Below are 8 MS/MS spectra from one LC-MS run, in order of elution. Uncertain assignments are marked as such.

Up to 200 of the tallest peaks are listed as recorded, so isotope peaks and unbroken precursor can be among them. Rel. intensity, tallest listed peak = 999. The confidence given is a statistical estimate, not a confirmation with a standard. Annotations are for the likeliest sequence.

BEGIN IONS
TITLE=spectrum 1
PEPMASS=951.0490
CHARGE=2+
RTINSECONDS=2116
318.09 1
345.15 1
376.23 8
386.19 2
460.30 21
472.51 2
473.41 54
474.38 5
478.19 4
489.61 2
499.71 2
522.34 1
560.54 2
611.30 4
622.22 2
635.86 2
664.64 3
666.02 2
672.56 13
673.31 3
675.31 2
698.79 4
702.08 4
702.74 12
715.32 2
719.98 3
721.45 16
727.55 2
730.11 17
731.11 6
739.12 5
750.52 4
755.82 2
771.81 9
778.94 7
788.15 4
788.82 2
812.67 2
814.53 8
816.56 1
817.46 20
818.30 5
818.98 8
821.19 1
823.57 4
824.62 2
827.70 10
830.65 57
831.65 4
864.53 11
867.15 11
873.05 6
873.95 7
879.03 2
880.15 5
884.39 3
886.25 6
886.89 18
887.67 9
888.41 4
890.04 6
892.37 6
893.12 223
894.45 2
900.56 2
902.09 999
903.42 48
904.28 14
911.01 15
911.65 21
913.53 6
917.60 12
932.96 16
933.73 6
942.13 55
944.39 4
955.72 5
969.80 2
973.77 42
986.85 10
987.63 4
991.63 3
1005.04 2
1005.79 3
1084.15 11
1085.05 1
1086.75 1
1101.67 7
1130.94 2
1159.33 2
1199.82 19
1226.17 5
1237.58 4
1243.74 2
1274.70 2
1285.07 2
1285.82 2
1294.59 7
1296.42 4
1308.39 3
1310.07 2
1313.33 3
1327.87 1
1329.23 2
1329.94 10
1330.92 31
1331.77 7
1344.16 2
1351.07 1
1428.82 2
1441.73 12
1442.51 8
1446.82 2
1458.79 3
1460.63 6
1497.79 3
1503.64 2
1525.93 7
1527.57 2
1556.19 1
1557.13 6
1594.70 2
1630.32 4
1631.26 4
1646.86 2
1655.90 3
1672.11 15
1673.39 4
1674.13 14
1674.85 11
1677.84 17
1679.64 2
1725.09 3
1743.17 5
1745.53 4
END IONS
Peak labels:
830.65	y3
460.30	b2
973.77	b5-H3PO4
902.09	parent-H3PO4++
942.13	parent-H2O++
831.65	y3 iso1
Putative IDs:
- (+229.16)-DDK(+229.16)SS(+79.97)PK(+229.16)K(+229.16) (prob. 65%)
- (+229.16)-DDK(+229.16)S(+79.97)SPK(+229.16)K(+229.16) (prob. 30%)
Protein's organism: Mus musculus

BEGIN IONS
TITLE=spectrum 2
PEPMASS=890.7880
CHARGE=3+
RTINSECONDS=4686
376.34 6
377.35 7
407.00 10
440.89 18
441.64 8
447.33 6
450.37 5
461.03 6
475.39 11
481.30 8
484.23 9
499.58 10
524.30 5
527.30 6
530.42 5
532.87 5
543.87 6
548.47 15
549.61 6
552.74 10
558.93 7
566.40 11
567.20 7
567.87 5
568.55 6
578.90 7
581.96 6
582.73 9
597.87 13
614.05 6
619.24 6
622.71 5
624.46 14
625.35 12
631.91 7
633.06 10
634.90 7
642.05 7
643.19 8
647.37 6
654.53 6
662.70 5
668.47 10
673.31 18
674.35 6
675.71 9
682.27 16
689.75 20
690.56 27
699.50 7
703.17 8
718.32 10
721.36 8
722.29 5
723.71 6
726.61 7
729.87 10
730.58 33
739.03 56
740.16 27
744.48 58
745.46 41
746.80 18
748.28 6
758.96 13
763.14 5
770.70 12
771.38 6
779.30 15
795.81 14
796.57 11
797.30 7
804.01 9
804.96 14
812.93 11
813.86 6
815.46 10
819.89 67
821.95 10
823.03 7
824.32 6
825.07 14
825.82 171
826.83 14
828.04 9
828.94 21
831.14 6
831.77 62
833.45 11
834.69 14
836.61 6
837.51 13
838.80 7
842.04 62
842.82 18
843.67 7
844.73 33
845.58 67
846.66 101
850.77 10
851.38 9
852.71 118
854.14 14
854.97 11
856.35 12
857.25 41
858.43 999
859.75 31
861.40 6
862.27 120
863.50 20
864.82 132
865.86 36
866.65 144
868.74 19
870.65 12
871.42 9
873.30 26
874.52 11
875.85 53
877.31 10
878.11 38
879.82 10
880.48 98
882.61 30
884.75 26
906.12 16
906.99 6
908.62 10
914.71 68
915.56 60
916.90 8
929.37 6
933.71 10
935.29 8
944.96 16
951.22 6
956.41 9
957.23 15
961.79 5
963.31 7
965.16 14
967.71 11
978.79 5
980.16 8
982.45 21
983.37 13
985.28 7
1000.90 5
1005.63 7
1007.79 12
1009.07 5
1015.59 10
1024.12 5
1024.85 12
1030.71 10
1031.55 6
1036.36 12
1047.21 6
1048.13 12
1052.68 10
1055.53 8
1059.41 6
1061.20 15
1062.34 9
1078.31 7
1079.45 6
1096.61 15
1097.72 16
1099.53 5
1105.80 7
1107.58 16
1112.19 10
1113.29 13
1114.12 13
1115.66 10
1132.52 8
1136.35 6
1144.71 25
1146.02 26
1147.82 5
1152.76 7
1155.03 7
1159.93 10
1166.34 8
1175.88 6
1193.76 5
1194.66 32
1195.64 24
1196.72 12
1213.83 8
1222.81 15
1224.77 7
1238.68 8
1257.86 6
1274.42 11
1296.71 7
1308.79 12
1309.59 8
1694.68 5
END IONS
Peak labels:
744.48	y5
982.45	y7
1194.66	y9
878.11	y14-H2O++
1144.71	b6-H2O
831.77	b12-H3PO4++
880.48	b12++ or b4-H2O
858.43	parent-H3PO4+++
983.37	y7 iso1
1195.64	y9 iso1
Putative IDs:
- (+229.16)-K(+229.16)SHSS(+79.97)PSLNPDAS(+79.97)PVTAK(+229.16) (prob. 40%)
- (+229.16)-K(+229.16)SHS(+79.97)SPSLNPDAS(+79.97)PVTAK(+229.16) (prob. 30%)
- (+229.16)-K(+229.16)S(+79.97)HSSPSLNPDAS(+79.97)PVTAK(+229.16) (prob. 20%)
- (+229.16)-K(+229.16)SHSSPS(+79.97)LNPDAS(+79.97)PVTAK(+229.16) (prob. 10%)
Protein's organism: Mus musculus

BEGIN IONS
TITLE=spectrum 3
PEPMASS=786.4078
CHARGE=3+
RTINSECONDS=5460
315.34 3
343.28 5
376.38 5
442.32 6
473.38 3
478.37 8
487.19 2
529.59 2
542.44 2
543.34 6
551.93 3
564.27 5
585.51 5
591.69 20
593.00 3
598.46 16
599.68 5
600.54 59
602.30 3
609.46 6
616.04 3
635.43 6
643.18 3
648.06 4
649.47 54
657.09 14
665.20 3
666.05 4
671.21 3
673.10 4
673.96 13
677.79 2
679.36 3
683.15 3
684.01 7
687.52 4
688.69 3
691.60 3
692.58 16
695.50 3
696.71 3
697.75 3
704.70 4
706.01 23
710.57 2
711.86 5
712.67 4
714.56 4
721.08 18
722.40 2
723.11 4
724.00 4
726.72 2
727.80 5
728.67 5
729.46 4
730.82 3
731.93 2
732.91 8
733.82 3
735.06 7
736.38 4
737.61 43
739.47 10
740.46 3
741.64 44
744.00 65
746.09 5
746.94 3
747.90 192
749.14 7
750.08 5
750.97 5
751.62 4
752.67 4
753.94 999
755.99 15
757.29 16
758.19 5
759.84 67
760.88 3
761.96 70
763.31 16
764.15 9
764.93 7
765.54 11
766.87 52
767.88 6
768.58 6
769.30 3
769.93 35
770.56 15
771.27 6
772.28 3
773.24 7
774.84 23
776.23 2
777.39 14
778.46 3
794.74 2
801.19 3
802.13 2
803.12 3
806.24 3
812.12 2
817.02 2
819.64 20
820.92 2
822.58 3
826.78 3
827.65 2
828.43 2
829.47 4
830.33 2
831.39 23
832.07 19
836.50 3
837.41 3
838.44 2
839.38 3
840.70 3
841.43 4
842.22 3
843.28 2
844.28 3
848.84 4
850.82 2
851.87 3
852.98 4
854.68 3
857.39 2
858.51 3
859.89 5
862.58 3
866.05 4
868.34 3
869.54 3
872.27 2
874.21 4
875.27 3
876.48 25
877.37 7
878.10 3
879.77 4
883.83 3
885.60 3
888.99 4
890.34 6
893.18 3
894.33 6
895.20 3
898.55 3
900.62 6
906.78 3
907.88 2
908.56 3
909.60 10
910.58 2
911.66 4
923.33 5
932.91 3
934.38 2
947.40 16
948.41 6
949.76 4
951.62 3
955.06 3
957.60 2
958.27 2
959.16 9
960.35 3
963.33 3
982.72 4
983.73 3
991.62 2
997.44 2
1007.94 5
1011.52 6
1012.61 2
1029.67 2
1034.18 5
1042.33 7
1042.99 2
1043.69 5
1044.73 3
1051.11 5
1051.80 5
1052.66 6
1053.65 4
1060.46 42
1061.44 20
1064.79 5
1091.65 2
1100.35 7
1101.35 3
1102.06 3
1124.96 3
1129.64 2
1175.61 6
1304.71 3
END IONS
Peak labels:
819.64	y9
876.48	y10
1060.46	y12
831.39	y15++
649.47	b7++
706.01	b8++
741.64	b9++
600.54	b7-H3PO4++
753.94	parent-H3PO4+++
877.37	y10 iso1
1061.44	y12 iso1
Putative IDs:
- (+229.16)-LVSS(+79.97)K(+229.16)EDLAGPSAGSSSAR (prob. 55%)
- (+229.16)-LVS(+79.97)SK(+229.16)EDLAGPSAGSSSAR (prob. 35%)
Protein's organism: Mus musculus

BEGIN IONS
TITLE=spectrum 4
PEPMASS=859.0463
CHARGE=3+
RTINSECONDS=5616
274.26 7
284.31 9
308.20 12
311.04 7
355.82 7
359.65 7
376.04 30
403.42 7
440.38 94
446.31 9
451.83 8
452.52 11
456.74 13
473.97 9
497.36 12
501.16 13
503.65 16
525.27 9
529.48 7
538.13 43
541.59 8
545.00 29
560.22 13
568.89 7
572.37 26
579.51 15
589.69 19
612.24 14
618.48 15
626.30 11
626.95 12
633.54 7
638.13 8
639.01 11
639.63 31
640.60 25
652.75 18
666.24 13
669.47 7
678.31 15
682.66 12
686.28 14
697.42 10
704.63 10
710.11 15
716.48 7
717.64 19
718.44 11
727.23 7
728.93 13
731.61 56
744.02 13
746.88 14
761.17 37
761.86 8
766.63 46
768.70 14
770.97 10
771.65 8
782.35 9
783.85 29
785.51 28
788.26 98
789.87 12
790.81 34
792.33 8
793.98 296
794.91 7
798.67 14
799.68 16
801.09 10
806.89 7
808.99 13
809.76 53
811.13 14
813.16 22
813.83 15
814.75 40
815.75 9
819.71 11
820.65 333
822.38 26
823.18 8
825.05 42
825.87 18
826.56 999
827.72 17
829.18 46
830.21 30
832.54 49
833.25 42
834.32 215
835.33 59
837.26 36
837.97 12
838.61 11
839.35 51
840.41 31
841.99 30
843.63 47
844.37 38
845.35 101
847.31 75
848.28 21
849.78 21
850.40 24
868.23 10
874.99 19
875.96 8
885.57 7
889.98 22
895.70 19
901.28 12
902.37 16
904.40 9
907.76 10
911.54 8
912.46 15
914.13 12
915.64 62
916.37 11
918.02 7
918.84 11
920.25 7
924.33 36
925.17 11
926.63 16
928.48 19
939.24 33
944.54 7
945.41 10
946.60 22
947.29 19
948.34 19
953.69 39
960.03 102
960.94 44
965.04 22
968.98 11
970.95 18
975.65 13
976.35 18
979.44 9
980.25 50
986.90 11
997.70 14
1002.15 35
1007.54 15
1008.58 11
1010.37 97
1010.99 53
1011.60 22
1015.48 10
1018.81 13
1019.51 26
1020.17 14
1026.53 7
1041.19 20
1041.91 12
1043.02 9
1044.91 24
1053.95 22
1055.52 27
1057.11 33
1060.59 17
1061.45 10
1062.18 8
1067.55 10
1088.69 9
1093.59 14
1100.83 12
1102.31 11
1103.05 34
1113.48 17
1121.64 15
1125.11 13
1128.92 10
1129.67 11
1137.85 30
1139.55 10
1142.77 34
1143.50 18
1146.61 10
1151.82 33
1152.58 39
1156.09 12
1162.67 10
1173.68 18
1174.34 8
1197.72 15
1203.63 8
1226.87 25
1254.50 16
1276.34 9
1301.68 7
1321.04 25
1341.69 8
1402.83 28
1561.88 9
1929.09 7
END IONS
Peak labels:
538.13	y4
837.26	y14++
1044.91	y18++
440.38	y4-H3PO4
788.26	y14-H3PO4++
834.32	b14-H3PO4++
960.03	b16-H2O++
1010.37	b17-H2O++
572.37	a4
826.56	parent-H3PO4+++
Putative IDs:
- (+229.16)-EAGLSQSHDDLS(+79.97)NTTATPS(+79.97)VR (prob. 30%)
- (+229.16)-EAGLSQSHDDLS(+79.97)NT(+79.97)TATPSVR (prob. 15%)
- (+229.16)-EAGLSQSHDDLS(+79.97)NTTAT(+79.97)PSVR (prob. 10%)
- (+229.16)-EAGLSQSHDDLS(+79.97)NTT(+79.97)ATPSVR (prob. 5%)

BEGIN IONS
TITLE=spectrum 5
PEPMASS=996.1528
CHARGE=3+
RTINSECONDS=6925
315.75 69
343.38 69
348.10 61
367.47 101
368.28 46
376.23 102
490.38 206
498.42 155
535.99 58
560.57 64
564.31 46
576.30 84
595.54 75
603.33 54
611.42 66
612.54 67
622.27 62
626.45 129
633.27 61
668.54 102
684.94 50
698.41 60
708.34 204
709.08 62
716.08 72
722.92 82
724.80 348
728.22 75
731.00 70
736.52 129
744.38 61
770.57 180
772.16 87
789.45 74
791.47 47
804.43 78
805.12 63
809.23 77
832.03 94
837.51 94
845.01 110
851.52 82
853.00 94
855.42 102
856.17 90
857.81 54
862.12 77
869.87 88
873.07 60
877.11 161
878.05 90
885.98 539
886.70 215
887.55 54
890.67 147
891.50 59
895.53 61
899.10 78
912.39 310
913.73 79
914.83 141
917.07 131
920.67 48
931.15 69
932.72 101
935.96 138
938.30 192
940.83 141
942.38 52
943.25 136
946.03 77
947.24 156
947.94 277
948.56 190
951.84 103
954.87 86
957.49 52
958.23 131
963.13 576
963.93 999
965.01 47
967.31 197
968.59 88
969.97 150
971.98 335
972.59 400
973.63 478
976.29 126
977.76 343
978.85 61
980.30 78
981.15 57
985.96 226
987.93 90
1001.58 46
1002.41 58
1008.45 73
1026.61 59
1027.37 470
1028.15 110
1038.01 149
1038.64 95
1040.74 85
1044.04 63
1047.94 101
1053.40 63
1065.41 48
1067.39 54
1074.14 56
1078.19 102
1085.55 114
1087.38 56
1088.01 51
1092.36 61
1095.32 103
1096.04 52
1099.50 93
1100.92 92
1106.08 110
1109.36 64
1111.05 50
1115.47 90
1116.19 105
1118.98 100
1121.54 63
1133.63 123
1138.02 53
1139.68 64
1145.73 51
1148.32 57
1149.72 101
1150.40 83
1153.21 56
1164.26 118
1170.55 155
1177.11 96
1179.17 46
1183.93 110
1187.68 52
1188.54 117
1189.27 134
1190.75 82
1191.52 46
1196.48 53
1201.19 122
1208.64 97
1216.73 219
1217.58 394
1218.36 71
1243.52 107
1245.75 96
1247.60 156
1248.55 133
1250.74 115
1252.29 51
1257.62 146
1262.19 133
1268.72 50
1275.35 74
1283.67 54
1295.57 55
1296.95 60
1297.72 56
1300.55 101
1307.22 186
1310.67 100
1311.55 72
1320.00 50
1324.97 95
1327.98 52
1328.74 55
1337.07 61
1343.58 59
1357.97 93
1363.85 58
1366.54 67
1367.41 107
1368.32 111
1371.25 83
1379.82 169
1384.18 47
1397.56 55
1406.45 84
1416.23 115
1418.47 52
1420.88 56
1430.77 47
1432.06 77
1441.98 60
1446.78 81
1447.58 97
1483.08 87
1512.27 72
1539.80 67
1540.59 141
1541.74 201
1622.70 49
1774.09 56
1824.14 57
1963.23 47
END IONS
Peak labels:
376.23	y1
490.38	y2
1216.73	y8
1539.80	y11
770.57	y11++
899.10	y13++
1038.01	y15++
1188.54	y18++
1310.67	y20++
498.42	b2
611.42	b3
668.54	b4
912.39	b6
1027.37	b7
1447.58	b10
724.80	b10++
885.98	b13++
1247.60	y9-H3PO4
1111.05	y17-H3PO4++
1139.68	y18-H3PO4++
877.11	b13-H2O++
1190.75	b18-H2O++ or b8
963.93	parent-H3PO4+++
1248.55	y9-H3PO4 iso1
Putative IDs:
- (+229.16)-HMLGEDDYTRPPEPVYS(+79.97)TVNK(+229.16) (prob. 65%)
- (+229.16)-HMLGEDDYTRPPEPVYST(+79.97)VNK(+229.16) (prob. 20%)
- (+229.16)-HMLGEDDYTRPPEPVY(+79.97)STVNK(+229.16) (prob. 10%)
Protein's organism: Mus musculus

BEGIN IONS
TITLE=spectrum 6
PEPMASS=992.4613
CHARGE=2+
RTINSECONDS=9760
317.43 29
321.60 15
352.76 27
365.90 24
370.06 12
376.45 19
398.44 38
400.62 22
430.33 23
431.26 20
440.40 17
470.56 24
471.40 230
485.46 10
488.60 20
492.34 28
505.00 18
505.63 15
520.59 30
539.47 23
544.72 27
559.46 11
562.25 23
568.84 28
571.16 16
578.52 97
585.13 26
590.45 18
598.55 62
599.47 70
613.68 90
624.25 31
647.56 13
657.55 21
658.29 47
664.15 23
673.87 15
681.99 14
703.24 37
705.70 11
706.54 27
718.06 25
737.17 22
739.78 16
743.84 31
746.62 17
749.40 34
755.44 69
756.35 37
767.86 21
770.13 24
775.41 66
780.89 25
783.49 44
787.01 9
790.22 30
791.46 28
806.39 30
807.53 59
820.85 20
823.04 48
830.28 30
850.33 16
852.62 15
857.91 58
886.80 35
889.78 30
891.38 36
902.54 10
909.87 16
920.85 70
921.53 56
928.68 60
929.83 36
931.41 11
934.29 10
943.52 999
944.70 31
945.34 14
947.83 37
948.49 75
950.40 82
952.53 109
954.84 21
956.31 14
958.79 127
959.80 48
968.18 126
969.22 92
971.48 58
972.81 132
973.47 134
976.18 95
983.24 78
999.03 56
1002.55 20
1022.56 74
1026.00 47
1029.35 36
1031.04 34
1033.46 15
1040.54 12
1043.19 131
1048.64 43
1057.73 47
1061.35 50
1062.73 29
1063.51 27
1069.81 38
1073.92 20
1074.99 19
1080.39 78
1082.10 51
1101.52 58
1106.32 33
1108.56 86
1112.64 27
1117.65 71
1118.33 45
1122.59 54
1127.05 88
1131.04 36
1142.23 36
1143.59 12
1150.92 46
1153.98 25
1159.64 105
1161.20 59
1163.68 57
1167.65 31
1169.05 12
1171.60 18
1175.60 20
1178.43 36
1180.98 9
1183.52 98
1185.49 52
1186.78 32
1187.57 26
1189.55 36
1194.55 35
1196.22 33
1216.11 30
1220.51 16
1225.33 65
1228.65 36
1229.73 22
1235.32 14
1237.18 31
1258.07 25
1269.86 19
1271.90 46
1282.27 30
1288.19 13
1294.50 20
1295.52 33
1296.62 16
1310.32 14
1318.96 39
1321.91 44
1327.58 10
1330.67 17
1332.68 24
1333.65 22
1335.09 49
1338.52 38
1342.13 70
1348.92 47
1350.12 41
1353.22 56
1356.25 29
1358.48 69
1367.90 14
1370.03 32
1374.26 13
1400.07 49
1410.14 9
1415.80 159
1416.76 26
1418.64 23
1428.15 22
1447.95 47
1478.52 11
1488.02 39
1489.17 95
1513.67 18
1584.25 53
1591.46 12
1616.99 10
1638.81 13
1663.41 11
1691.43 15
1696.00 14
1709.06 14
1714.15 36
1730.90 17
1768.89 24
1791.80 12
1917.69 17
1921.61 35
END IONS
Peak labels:
1415.80	y14
755.44	b5
1228.65	b10
471.40	b3-H3PO4
891.38	b7-H2O
943.52	parent-H3PO4++
1416.76	y14 iso1
Putative IDs:
- (+229.16)-S(+79.97)ATGEGPFGDVAWAGPR (prob. 55%)
- (+229.16)-SAT(+79.97)GEGPFGDVAWAGPR (prob. 30%)

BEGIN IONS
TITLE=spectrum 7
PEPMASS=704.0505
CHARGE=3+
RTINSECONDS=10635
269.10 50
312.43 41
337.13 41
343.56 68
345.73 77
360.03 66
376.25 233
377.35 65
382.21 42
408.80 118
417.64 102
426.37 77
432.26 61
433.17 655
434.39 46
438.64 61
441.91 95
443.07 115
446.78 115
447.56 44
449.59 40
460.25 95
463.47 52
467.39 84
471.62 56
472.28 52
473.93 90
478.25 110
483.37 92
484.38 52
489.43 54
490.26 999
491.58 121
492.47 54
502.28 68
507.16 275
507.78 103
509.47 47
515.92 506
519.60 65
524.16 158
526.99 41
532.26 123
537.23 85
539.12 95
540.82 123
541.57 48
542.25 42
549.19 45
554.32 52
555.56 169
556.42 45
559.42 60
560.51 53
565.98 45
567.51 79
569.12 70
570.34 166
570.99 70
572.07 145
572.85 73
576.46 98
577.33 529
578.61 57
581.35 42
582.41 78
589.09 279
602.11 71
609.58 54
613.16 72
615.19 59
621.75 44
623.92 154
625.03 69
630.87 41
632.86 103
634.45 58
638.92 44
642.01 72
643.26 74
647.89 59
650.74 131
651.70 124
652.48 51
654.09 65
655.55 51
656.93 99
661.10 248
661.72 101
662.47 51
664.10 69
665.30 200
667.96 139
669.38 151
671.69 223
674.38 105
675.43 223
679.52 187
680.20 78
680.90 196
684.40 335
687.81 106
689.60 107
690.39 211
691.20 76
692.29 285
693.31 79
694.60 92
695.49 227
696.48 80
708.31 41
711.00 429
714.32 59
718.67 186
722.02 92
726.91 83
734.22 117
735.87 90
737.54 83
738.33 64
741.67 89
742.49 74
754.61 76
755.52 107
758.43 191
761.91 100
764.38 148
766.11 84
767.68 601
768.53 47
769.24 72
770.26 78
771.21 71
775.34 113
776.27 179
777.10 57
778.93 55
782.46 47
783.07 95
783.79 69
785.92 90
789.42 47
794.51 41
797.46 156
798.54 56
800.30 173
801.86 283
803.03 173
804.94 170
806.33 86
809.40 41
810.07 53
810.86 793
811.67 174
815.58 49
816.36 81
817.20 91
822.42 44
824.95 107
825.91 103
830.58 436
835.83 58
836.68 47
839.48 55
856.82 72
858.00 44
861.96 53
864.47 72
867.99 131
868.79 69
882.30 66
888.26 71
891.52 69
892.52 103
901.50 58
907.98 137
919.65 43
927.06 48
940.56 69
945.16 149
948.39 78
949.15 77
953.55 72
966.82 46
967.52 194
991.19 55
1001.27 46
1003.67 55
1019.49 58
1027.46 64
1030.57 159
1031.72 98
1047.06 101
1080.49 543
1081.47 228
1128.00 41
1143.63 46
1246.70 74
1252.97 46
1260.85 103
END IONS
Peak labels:
376.25	y1
433.17	y2
490.26	y3
577.33	y4
690.39	y5
789.42	y6
467.39	y8++
1030.57	y9
515.92	y9++
1143.63	y10
1080.49	b8
632.86	b10++
711.00	b12++
767.68	b13++
810.86	b14++
867.99	b16++
761.91	b14-H3PO4++
830.58	b15-H2O++
671.69	parent-H3PO4+++
377.35	y1 iso1
691.20	y5 iso1
1031.72	y9 iso1
1081.47	b8 iso1
Putative IDs:
- (+229.16)-GLT(+79.97)PTGMLPSGVLSGGK(+229.16) (prob. 85%)
- (+229.16)-GLTPT(+79.97)GMLPSGVLSGGK(+229.16) (prob. 15%)
Bond coverage: 10 of 16
Protein's organism: Mus musculus

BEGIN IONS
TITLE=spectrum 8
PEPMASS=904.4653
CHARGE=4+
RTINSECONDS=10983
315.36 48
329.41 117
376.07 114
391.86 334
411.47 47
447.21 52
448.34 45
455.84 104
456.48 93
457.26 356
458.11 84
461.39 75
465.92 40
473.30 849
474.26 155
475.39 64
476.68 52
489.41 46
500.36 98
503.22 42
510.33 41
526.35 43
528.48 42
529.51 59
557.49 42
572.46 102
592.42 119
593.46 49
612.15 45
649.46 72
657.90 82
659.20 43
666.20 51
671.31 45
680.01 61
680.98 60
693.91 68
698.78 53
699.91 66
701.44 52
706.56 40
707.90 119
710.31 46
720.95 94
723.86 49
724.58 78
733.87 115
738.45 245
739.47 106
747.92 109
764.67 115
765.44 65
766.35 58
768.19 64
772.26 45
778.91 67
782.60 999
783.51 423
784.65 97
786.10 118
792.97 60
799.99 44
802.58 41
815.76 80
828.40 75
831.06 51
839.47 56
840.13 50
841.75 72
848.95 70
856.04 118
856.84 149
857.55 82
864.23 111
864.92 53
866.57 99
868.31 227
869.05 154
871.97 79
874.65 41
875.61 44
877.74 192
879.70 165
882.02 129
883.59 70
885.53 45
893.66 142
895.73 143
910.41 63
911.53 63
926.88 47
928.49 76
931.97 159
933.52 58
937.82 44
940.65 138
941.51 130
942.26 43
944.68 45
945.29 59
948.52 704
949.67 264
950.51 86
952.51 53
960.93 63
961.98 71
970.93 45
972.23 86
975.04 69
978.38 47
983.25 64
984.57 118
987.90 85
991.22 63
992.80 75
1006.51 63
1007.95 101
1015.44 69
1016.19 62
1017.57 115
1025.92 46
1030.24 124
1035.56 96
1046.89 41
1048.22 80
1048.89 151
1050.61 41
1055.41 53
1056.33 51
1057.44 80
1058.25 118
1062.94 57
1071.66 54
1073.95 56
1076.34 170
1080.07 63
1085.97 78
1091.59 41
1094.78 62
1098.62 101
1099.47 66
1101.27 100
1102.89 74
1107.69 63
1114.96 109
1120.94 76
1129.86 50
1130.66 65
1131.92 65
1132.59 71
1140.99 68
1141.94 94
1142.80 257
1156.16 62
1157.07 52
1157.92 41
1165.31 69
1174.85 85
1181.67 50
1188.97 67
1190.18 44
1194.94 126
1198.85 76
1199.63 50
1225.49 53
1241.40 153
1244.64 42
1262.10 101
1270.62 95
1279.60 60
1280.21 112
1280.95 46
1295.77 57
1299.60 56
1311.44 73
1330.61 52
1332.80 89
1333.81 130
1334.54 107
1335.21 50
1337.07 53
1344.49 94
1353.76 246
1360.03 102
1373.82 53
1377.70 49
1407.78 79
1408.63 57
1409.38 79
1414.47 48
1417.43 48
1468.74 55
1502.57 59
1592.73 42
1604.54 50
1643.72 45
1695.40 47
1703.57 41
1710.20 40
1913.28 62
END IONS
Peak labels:
473.30	y2
572.46	y3
782.60	y5
391.86	y5++
455.84	y6++
940.65	y14++
1141.94	y18++
1334.54	y22++
457.26	b2
738.45	b5
948.52	b7
1132.59	b9
1332.80	b11
868.31	b15++
1035.56	y17-H3PO4++
1270.62	b22-H2O++
526.35	a3
1017.57	a8
458.11	b2 iso1
474.26	y2 iso1
739.47	b5 iso1
783.51	y5 iso1
949.67	b7 iso1
Putative IDs:
- (+229.16)-VQPPSPLPSSIDSNSS(+79.97)PEEATQFQPIVPK(+229.16) (prob. 80%)
- (+229.16)-VQPPSPLPSSIDS(+79.97)NSSPEEATQFQPIVPK(+229.16) (prob. 5%)
- (+229.16)-VQPPSPLPSSIDSNS(+79.97)SPEEATQFQPIVPK(+229.16) (prob. 5%)
Protein's organism: Mus musculus

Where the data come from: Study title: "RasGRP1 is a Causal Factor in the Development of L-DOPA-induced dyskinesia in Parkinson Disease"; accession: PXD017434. The sample originates from Mus musculus. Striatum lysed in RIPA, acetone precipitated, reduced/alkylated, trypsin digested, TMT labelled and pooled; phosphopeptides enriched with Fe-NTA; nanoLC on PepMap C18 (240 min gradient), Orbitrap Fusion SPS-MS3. Experimental condition: material: striatum; treatment: L-DOPA; extract: phosphopeptide enrichment (Fe-NTA). Cleaved with trypsin. Instrument: Orbitrap Fusion, CID. Low-resolution MS/MS; allow 0.5 m/z on fragment masses.